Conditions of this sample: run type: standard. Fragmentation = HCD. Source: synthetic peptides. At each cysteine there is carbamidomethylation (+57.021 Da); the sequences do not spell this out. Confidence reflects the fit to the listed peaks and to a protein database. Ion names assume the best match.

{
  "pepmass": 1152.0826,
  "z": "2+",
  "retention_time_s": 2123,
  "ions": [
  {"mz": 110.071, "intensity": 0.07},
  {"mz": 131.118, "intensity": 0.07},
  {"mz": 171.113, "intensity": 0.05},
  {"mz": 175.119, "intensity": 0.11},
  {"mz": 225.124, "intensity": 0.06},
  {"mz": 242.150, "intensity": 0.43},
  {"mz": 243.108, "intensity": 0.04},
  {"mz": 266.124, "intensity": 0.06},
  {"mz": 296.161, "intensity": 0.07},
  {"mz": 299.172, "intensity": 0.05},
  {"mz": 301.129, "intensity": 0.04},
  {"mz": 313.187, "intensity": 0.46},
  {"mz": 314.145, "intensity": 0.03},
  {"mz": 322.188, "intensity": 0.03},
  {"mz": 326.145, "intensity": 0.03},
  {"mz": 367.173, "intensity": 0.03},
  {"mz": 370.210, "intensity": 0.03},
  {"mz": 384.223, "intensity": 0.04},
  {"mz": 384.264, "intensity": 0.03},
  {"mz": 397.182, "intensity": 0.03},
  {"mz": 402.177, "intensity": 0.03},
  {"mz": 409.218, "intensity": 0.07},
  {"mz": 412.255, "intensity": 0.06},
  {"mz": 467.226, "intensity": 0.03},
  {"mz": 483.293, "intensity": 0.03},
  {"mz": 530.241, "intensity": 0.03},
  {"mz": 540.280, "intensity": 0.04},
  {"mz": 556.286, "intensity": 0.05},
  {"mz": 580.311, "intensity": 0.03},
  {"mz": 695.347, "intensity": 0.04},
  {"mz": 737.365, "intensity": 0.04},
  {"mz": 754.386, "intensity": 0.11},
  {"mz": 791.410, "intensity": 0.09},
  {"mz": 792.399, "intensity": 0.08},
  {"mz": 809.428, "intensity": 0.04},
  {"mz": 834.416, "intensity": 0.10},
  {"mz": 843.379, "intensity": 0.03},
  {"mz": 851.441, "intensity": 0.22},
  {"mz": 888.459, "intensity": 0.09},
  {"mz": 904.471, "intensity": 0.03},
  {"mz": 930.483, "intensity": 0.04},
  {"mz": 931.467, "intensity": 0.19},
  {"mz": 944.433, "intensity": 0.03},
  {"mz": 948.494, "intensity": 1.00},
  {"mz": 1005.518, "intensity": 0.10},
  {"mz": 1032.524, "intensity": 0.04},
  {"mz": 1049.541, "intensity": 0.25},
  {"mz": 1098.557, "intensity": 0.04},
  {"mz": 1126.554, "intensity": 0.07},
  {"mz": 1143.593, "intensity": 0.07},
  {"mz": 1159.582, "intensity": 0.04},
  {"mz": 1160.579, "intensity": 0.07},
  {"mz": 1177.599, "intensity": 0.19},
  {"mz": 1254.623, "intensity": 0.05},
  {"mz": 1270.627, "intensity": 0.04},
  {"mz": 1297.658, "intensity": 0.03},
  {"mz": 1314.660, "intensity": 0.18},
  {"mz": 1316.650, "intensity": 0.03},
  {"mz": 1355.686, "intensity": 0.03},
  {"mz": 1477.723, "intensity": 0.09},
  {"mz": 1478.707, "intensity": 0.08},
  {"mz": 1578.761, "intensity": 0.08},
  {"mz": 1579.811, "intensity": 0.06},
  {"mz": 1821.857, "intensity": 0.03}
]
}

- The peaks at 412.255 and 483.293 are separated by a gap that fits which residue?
  A residue mass of 71.037, that of alanine (A), matches the observed gap of 71.038.

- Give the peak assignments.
  175.119 y1 +R, 322.188 y2 +F, 409.218 y3 +S, 556.286 y4 +F, 754.386 y6 +PT, 851.441 y7 +P, 948.494 y8 +P, 1049.541 y9 +T, 1177.599 y10 +Q, 1314.660 y11 +H, 1477.723 y12 +Y, 1578.761 y13 +T, 242.150 b2 +LQ, 313.187 b3 +A, 412.255 b4 +V, 483.293 b5 +A, 1126.554 b10, 1254.623 b11 +Q, 737.365 y6-NH3, 834.416 y7-NH3, 930.483 y8-H2O, 931.467 y8-NH3, 1032.524 y9-NH3, 1159.582 y10-H2O, 1160.579 y10-NH3, 225.124 b2-NH3, 296.161 b3-NH3, 580.311 b6-NH3, 171.113 int. AV, 243.108 int. NQ, 266.124 int. HQ, 299.172 int. QAV, 301.129 int. YH, 314.145 int. ANQ, 367.173 int. HQT, 370.210 int. QAVA, 402.177 int. TYH, 540.280 int. PPPTF, 110.071 immonium H

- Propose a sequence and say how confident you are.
  LQAVANQTYHQTPPPTFSFR
Confidence in the match: very strong, 99%
Also possible: none in contention

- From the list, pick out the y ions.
  y1, y2, y3, y4, y6, y7, y8, y9, y10, y11, y12 and y13.

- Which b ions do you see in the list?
  b2, b3, b4, b5, b10 and b11.